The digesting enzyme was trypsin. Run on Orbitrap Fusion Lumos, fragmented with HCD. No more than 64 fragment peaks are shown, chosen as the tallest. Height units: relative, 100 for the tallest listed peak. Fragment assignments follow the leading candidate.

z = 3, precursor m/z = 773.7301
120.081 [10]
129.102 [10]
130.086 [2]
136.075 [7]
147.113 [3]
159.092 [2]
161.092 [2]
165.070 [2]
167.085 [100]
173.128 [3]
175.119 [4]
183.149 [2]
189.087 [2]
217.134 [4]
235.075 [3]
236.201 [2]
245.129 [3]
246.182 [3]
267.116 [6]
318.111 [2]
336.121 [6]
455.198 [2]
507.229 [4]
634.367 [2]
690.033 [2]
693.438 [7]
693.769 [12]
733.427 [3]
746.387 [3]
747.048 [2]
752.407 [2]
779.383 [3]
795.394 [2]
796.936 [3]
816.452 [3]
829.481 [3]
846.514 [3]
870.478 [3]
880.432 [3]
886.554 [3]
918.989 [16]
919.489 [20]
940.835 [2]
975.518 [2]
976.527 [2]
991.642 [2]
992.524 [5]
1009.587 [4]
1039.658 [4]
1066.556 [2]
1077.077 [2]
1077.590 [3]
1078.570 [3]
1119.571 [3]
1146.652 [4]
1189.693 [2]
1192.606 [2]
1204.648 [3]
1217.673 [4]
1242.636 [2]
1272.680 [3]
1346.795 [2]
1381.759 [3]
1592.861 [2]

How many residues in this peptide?
Residue count: 20.

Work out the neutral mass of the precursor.
2318.168 Da, obtained as 3 × (m/z − 1.00728).

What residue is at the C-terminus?
Lysine (K)

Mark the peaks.
ion	m/z
y1 +K	147.113
y2 +V	246.182
y6	634.367
y7 +V	733.427
y8 +L	846.514
y9 +Y	1009.587
y10 +H	1146.652
y11 +A	1217.673
y14 +FDI	1592.861
y14^2	796.936
y15^2 +F	870.478
y16^2 +P	918.989
y17^2 +F	992.524
b2 +TS	189.087
b3 +M(+15.99)	336.121
y1-H2O	129.102
y1-NH3	130.086
y8-NH3	829.481
b3-H2O	318.111
a2	161.092
imm F	120.081
imm Y	136.075
y16^2 iso1	919.489

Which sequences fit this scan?
TSM(+15.99)FPFFDIAHYLVSVMAVK
Estimated probability: 90%

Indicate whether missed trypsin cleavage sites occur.
No, none.

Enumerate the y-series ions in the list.
y1, y2, y6, y7, y8, y9, y10, y11, y14, y15, y16 and y17.